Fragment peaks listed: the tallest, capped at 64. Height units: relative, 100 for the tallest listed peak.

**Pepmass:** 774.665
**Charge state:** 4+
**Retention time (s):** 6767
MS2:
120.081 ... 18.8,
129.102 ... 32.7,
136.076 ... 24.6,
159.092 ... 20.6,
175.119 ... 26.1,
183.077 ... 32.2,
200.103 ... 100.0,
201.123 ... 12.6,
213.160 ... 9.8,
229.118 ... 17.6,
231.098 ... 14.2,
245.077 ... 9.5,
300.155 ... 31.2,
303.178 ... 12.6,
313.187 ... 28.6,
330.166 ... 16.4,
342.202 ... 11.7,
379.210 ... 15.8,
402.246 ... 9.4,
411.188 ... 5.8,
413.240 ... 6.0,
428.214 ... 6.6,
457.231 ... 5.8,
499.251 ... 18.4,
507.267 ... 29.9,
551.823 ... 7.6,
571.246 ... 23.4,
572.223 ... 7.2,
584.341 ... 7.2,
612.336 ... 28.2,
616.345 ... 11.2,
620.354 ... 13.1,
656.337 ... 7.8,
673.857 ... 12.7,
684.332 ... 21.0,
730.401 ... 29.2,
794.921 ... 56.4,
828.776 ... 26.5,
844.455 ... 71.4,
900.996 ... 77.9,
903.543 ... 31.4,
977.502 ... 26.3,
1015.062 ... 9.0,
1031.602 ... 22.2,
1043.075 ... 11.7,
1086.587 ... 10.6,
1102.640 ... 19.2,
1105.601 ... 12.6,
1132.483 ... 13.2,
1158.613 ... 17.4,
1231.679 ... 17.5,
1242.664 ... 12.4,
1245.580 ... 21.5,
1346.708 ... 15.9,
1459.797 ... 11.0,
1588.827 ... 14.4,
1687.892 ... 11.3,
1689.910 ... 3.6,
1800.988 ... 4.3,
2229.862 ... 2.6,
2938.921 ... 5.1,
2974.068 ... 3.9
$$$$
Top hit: AQIADLPAGSSGNILVELDEAQKPYLVQR
How sure: 0.98
Mods: none | Formula: C136H223N37O45 | Monoisotopic mass: 3094.6299 Da | Intensity explained: 73% | From protein: TATA-binding protein-associated factor 172 (BTAF1, O14981) | Taxon: Homo sapiens | Measured neutral mass: 3094.631 Da | Stretches of unproven order: A1-Q2, A4-D5, P7-A8, G9-S10, G12-I14, K23-L26
Peak assignments: 200.103: b(2), 900.996: y(15)^2, 844.455: y(14)^2, 794.921: y(13)^2, 183.077: b(2)-NH3, 903.543: y(7), 300.155: int. IAD, 730.401: y(12)^2, 313.187: b(3), 612.336: b(6), 828.776: y(23)^3, 175.119: y(1), 136.076: imm(Y), 1031.602: y(8), 1102.640: y(9), 499.251: b(5), 229.118: int. DL, 1231.679: y(10), 1158.613: y(21)^2, 1346.708: y(11), 1588.827: y(13), 673.857: y(11)^2, 303.178: y(2), 201.123: int. DL-CO, 1242.664: y(23)^2, 1043.075: y(18)^2, 342.202: int. LVE, 1687.892: y(14), 616.345: y(10)^2, 1459.797: y(12), 1086.587: y(19)^2, 213.160: int. LV, 245.077: int. DE, 402.246: y(3), 551.823: y(9)^2, 584.341: a(6), 428.214: int. QIAD, 413.240: int. IADL, 457.231: int. VELD, 1800.988: y(15)

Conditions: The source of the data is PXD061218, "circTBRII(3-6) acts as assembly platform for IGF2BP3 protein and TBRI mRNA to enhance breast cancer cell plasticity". The sample comes from Homo sapiens. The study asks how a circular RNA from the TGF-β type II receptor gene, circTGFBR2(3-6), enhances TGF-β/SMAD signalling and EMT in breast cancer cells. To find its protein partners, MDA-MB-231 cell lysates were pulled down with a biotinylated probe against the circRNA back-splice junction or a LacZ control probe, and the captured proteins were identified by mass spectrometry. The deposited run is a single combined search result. Sample conditions: strain: MDA-MB-231; material: cell lysate; extract: RNA pull-down with biotinylated antisense probe, on-bead tryptic digest. The proteins were cleaved with trypsin. Precursors were fragmented using HCD; instrument: Orbitrap Exploris 480.